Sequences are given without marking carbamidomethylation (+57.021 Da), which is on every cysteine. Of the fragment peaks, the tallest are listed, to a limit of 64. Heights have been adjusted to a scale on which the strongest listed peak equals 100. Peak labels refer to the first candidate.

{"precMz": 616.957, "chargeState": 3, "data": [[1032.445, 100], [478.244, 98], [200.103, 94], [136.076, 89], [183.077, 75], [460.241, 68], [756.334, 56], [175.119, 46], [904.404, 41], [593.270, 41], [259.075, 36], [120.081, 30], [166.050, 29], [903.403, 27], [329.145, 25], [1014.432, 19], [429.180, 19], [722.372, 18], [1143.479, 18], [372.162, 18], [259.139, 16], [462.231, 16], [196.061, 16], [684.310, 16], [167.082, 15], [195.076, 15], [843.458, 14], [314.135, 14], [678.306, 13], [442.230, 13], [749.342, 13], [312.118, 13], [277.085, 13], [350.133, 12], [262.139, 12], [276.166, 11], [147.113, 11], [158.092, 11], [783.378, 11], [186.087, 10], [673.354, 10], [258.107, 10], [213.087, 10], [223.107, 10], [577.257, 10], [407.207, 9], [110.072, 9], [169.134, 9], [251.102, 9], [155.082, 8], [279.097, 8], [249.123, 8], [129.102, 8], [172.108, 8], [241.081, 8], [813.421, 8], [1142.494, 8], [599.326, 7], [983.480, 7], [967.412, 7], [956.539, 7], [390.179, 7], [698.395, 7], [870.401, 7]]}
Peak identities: y1 at 175.12, y4 at 462.23, y5 at 577.26, y6 at 678.31, y7 at 749.34, y9 at 967.41, b6 at 684.31, b7 at 783.38, y1-NH3 at 158.09, y4-NH3++ at 223.11, imm. H at 110.07, imm. F at 120.08
Top candidate: AAFHQEVVSMATDEASR
Assignment confidence: probable
Chemical formula: C77H121N23O28S | Calculated monoisotopic mass: 1847.8472 Da | Backbone bonds with an ion: 8 of 16 | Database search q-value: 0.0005 | Protein: DNA-directed RNA polymerase III subunit RPC4 isoform X1 (LOC118277893, A0A9R0F1X1) | Protein's organism: Spodoptera frugiperda | Observed mass: 1847.849 Da

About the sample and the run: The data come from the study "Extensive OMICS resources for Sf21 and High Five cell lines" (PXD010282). Species in the dataset: Spodoptera frugiperda and Trichoplusia ni. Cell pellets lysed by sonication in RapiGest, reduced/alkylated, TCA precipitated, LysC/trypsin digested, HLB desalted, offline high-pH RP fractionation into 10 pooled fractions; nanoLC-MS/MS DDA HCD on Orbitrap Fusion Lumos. Conditions of this sample: strain: Sf21; material: cells; extract: tryptic peptides, high pH reversed-phase prefractionated; method: MaxQuant Andromeda peak list, HCD FTMS. The proteins underwent trypsin digestion. Where isotope peaks gave a fragment's charge, it was converted to its singly charged m/z.